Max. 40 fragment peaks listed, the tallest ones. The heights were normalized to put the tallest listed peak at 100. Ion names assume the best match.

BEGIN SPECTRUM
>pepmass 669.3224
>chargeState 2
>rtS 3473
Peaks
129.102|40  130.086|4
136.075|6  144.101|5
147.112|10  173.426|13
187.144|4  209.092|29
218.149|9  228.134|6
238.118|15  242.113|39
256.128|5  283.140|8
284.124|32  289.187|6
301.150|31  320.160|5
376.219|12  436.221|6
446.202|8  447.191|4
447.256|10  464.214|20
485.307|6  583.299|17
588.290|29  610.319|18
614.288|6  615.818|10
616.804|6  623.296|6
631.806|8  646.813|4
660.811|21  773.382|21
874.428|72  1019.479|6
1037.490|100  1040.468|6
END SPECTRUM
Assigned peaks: 147.112 is y1 +K | 218.149 is y2 +A | 289.187 is y3 +A | 376.219 is y4 +S | 447.256 is y5 +A | 610.319 is y6 +Y | 773.382 is y7 +Y | 874.428 is y8 +T | 1037.490 is y9 +Y | 301.150 is b2 +NK(cm) | 464.214 is b3 +Y | 446.202 is b6++ +TYY | 129.102 is y1-H2O | 130.086 is y1-NH3 | 1019.479 is y9-H2O | 283.140 is b2-H2O | 284.124 is b2-NH3 | 447.191 is b3-NH3 | 436.221 is a3 | 660.811 is precursor-NH3++ | 136.075 is imm. Y
Putative IDs:
#1 NK(cm)YTYYASAAK, more likely than not

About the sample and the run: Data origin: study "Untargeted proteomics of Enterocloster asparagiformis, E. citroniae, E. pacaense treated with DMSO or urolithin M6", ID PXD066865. Sample conditions: material: cell lysate; treatment: vehicle (DMSO); time: 4 h. Proteolysis: trypsin. Measured on Orbitrap Fusion.